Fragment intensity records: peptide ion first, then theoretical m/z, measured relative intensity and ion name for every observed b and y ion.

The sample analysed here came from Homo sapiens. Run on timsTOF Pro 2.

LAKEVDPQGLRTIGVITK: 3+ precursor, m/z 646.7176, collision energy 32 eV
1397.811 ... 4% (y13)
1185.731 ... 32% (y11)
1000.651 ... 29% (y9)
913.031 ... 40% (y17++)
896.520 ... 37% (b17++)
887.567 ... 4% (y8)
881.473 ... 28% (b8)
877.512 ... 35% (y16++)
845.996 ... 74% (b16++)
813.465 ... 93% (y15++)
789.454 ... 31% (b15++)
748.943 ... 100% (y14++)
739.920 ... 56% (b14++)
699.409 ... 60% (y13++)
656.361 ... 71% (b6)
641.896 ... 83% (y12++)
517.334 ... 21% (y5)
442.266 ... 51% (b4)
361.245 ... 25% (y3)
248.160 ... 53% (y2)

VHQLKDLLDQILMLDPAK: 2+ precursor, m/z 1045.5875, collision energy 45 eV
1612.898 ... 6% (y14)
1484.803 ... 18% (y13)
1303.737 ... 6% (b11)
1143.608 ... 33% (y10)
1062.594 ... 67% (b9)
947.567 ... 70% (b8)
674.354 ... 41% (y6)
606.372 ... 45% (b5)
543.314 ... 57% (y5)
430.230 ... 68% (y4)
315.203 ... 100% (y3)

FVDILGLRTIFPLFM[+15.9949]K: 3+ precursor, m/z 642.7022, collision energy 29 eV
1128.678 ... 17% (b10)
1015.594 ... 23% (b9)
1012.554 ... 19% (y8)
890.497 ... 41% (b15++)
890.016 ... 55% (y15++)
840.481 ... 100% (y14++)
798.422 ... 5% (y6)
782.968 ... 56% (y13++)
726.426 ... 67% (y12++)
669.884 ... 59% (y11++)
651.353 ... 49% (y5)
641.373 ... 33% (y10++)
588.339 ... 30% (b5)
508.300 ... 65% (b9++)
475.255 ... 23% (b4)
441.217 ... 48% (y3)
362.171 ... 43% (b3)
294.148 ... 39% (y2)
247.144 ... 73% (b2)

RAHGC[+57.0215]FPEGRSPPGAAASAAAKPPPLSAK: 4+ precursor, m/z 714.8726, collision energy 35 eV
1168.543 ... 30% (b10)
1010.482 ... 49% (b21++)
974.963 ... 26% (b20++)
955.420 ... 6% (b8)
939.445 ... 49% (b19++)
908.556 ... 36% (y9)
860.410 ... 28% (b17++)
837.519 ... 13% (y8)
789.373 ... 47% (b15++)
753.855 ... 51% (b14++)
709.424 ... 100% (y7)
604.854 ... 50% (y13++)
515.319 ... 21% (y5)
422.226 ... 31% (b4)
355.216 ... 86% (y7++)

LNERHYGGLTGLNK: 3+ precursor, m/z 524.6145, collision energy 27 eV
1198.596 ... 25% (b11)
1040.527 ... 22% (b9)
927.443 ... 4% (b8)
922.499 ... 30% (y9)
870.422 ... 27% (b7)
813.400 ... 39% (b6)
759.436 ... 83% (y8)
729.876 ... 78% (y13++)
713.365 ... 63% (b13++)
702.414 ... 43% (y7)
672.855 ... 87% (y12++)
656.344 ... 40% (b12++)
650.337 ... 94% (b5)
645.393 ... 20% (y6)
608.333 ... 50% (y11++)
599.802 ... 100% (b11++)
571.291 ... 83% (b10++)
532.309 ... 51% (y5)
530.283 ... 43% (y10++)
520.767 ... 35% (b9++)
513.278 ... 49% (b4)
464.225 ... 51% (b8++)
435.714 ... 57% (b7++)
431.261 ... 25% (y4)
407.204 ... 73% (b6++)
357.177 ... 41% (b3)
325.672 ... 77% (b5++)
261.156 ... 51% (y2)
228.134 ... 57% (b2)

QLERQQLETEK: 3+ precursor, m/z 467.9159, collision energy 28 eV
1031.548 ... 15% (y8)
1025.537 ... 6% (b8)
896.495 ... 13% (b7)
783.411 ... 14% (b6)
655.352 ... 43% (b5)
637.341 ... 56% (y10++)
619.330 ... 8% (y5)
580.799 ... 100% (y9++)
563.796 ... 21% (b9++)
527.294 ... 18% (b4)
516.278 ... 22% (y8++)
506.246 ... 26% (y4)
392.209 ... 18% (b6++)
377.203 ... 52% (y3)
328.180 ... 25% (b5++)
276.155 ... 19% (y2)

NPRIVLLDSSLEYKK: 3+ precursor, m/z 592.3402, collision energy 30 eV
1195.657 ... 5% (y10)
1095.616 ... 12% (b10)
1082.573 ... 36% (y9)
1008.584 ... 6% (b9)
969.489 ... 56% (y8)
921.552 ... 12% (b8)
854.462 ... 46% (y7)
830.985 ... 23% (y14++)
806.525 ... 25% (b7)
767.430 ... 39% (y6)
693.441 ... 100% (b6)
680.398 ... 53% (y5)
669.375 ... 21% (b12++)
604.854 ... 29% (b11++)
598.332 ... 23% (y10++)
580.357 ... 29% (b5)
567.314 ... 27% (y4)
548.311 ... 16% (b10++)
541.790 ... 34% (y9++)
504.795 ... 44% (b9++)
485.248 ... 36% (y8++)
481.288 ... 25% (b4)
461.279 ... 33% (b8++)
438.271 ... 21% (y3)
427.735 ... 46% (y7++)
403.766 ... 30% (b7++)
368.204 ... 31% (b3)
347.224 ... 11% (b6++)
290.682 ... 29% (b5++)

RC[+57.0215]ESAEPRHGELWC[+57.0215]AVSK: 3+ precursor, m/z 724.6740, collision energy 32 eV
1186.567 ... 41% (y10)
1049.508 ... 40% (y9)
1013.455 ... 45% (b17++)
969.939 ... 60% (b16++)
928.441 ... 100% (y16++)
920.404 ... 7% (b15++)
884.886 ... 78% (b14++)
750.360 ... 58% (y6)
733.293 ... 32% (b6)
720.364 ... 97% (y12++)
711.831 ... 68% (b12++)
564.281 ... 88% (y5)

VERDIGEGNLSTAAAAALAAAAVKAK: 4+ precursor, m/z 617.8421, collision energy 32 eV
1342.660 ... 4% (b13)
1298.779 ... 32% (y15)
1197.731 ... 14% (y14)
1170.575 ... 26% (b11)
1126.694 ... 12% (y13)
1083.543 ... 35% (b10)
1055.657 ... 26% (y12)
984.620 ... 15% (y11)
970.459 ... 100% (b9)
928.515 ... 29% (y21++)
913.583 ... 42% (y10)
870.450 ... 30% (b18++)
856.416 ... 38% (b8)
842.546 ... 60% (y9)
799.394 ... 41% (b7)
778.389 ... 18% (b16++)
729.462 ... 76% (y8)
693.409 ... 67% (y16++)
670.352 ... 22% (b6)
658.425 ... 56% (y7)
649.893 ... 18% (y15++)
636.315 ... 29% (b12++)
613.330 ... 16% (b5)
599.369 ... 63% (y14++)
587.388 ... 42% (y6)
585.791 ... 45% (b11++)
563.851 ... 56% (y13++)
542.275 ... 33% (b10++)
528.332 ... 61% (y12++)
516.350 ... 55% (y5)
500.246 ... 25% (b4)
492.814 ... 35% (y11++)
485.733 ... 30% (b9++)
445.313 ... 14% (y4)
428.712 ... 29% (b8++)
421.777 ... 35% (y9++)
365.235 ... 25% (y8++)
346.245 ... 36% (y3)

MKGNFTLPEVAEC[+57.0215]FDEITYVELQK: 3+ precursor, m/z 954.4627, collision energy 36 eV
1673.773 ... 16% (y13)
1544.730 ... 12% (y12)
1477.681 ... 18% (b13)
1384.699 ... 16% (y11)
1358.138 ... 18% (b23++)
1317.651 ... 21% (b12)
1301.623 ... 35% (y22++)
1294.108 ... 20% (b22++)
1237.631 ... 12% (y10)
1237.566 ... 23% (b21++)
1188.608 ... 27% (b11)
1173.045 ... 21% (b20++)
1142.556 ... 42% (y19++)
1123.511 ... 29% (b19++)
1122.604 ... 22% (y9)
1117.571 ... 15% (b10)
1092.032 ... 21% (y18++)
1041.979 ... 29% (b18++)
1035.490 ... 24% (y17++)
1018.503 ... 21% (b9)
993.562 ... 36% (y8)
991.455 ... 50% (b17++)
934.913 ... 100% (b16++)
922.443 ... 28% (y15++)
889.460 ... 10% (b8)
880.477 ... 76% (y7)
872.909 ... 41% (y14++)
870.392 ... 21% (b15++)
837.390 ... 31% (y13++)
812.879 ... 35% (b14++)
792.407 ... 28% (b7)
779.430 ... 23% (y6)
772.869 ... 26% (y12++)
739.344 ... 56% (b13++)
692.853 ... 38% (y11++)
679.323 ... 28% (b6)
659.329 ... 33% (b12++)
616.366 ... 45% (y5)
594.808 ... 12% (b11++)
578.276 ... 23% (b5)
561.806 ... 29% (y9++)
559.289 ... 30% (b10++)
517.298 ... 34% (y4)
440.742 ... 42% (y7++)
431.207 ... 22% (b4)
388.255 ... 30% (y3)
275.171 ... 36% (y2)

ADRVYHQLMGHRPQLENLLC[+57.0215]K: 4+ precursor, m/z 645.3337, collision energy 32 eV
1023.508 ... 69% (b17++)
1017.540 ... 42% (y8)
966.487 ... 67% (b16++)
918.982 ... 63% (y15++)
870.422 ... 58% (b7)
854.953 ... 79% (y14++)
798.411 ... 66% (y13++)
776.397 ... 12% (y6)
742.363 ... 47% (b6)
732.891 ... 48% (y12++)
732.867 ... 76% (b12++)
654.817 ... 58% (b11++)
605.304 ... 53% (b5)
557.777 ... 100% (b9++)
533.312 ... 64% (y4)
492.257 ... 75% (b8++)
442.241 ... 64% (b4)
435.714 ... 64% (b7++)
371.685 ... 89% (b6++)
307.143 ... 52% (y2)

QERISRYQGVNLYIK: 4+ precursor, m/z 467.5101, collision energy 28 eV
1609.917 ... 3% (y13)
934.536 ... 22% (y8)
933.490 ... 17% (b7)
806.477 ... 24% (y7)
804.418 ... 69% (b13++)
770.427 ... 29% (b6)
749.456 ... 27% (y6)
722.886 ... 63% (b12++)
670.870 ... 38% (y11++)
666.344 ... 63% (b11++)
650.387 ... 34% (y5)
609.323 ... 23% (b10++)
559.789 ... 100% (b9++)
536.344 ... 21% (y4)
531.278 ... 4% (b8++)
527.294 ... 82% (b4)
467.771 ... 54% (y8++)
467.249 ... 64% (b7++)
423.260 ... 33% (y3)
375.231 ... 66% (y6++)
260.197 ... 71% (y2)